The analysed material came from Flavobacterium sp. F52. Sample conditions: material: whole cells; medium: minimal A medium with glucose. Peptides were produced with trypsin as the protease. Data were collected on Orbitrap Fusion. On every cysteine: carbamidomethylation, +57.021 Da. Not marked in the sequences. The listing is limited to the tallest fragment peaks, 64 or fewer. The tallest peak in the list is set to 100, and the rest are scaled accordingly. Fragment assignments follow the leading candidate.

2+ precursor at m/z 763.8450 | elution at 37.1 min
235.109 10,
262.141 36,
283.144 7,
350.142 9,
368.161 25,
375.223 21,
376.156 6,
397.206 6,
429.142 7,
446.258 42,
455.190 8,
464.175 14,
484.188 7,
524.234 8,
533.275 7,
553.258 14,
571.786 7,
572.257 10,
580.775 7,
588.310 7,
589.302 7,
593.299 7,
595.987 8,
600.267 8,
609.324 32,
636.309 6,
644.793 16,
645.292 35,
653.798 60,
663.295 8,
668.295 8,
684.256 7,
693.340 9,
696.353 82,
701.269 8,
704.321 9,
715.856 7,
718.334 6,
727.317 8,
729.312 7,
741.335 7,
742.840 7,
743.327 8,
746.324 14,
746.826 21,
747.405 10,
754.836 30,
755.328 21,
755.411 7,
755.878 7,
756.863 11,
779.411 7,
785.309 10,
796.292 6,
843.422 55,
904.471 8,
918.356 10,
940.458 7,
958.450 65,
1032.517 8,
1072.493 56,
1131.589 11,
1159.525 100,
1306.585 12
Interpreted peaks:
y2	262.141
y3	375.223
y4	446.258
y5	609.324
y6	696.353
y7	843.422
y8	958.450
y9	1072.493
y10	1159.525
y11	1306.585
y11 2+	653.798
b3	368.161
b4	455.190
b6	684.256
b8	918.356
y11-H2O 2+	644.793
y11-NH3 2+	645.292
p-H2O 2+	754.836
p-NH3 2+	755.328
internal FS	235.109
internal FSND	464.175
First choice: GYFSNDFSYAIDK
Confidence in the match: 0.99
Modified residues: none; Precursor error: +1.9 ppm; Intensity explained: 67%; Backbone bonds with an ion: 10 of 12; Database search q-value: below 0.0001; Observed mass: 1525.675 Da